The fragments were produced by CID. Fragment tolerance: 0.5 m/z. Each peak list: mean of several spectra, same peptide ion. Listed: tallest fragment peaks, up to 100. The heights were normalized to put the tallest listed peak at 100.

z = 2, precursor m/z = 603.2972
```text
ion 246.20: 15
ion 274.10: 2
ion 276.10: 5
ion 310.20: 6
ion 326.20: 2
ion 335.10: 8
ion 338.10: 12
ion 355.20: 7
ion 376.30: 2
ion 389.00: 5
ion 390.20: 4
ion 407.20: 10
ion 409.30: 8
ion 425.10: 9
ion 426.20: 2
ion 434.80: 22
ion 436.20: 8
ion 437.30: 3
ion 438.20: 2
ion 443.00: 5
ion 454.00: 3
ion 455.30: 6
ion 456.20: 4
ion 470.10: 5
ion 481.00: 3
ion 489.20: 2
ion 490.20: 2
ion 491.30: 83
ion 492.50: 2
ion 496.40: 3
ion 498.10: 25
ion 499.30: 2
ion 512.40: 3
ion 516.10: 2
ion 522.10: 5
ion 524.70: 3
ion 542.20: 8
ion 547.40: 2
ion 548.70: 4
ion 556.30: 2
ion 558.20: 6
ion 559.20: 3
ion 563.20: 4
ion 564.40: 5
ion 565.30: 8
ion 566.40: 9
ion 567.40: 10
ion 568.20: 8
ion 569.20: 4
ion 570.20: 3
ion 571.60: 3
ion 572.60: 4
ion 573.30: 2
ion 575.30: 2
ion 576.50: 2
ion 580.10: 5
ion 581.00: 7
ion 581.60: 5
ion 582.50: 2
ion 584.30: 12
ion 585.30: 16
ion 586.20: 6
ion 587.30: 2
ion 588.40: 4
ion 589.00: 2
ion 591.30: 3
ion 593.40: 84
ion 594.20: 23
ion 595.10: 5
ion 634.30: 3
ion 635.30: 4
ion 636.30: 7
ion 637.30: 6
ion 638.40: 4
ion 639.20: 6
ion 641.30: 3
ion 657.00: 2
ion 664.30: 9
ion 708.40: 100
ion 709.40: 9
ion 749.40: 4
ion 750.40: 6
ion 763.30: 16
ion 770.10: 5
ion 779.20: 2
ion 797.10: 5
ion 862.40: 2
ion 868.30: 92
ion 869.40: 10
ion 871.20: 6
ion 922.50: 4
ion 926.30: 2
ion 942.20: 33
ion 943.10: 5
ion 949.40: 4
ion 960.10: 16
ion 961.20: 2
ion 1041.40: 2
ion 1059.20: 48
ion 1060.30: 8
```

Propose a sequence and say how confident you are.
1. Q[Gln->pyro-Glu]LIC[Carbamidomethyl]DPSYVK, 99%

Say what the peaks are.
246.20: y2
409.30: y3
593.40: y5
708.40: y6
868.30: y7
434.80: y7++
491.30: y8++
338.10: b3
498.10: b4
960.10: b8
1059.20: b9
575.30: y5-H2O
779.20: b7-H2O
942.20: b8-H2O
1041.40: b9-H2O
310.20: a3
499.30: b4 13C
709.40: y6 13C
869.40: y7 13C
943.10: b8-H2O 13C
961.20: b8 13C
1060.30: b9 13C

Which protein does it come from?
Rab GDP dissociation inhibitor beta (Gdi2, P50399), residues 279 to 288.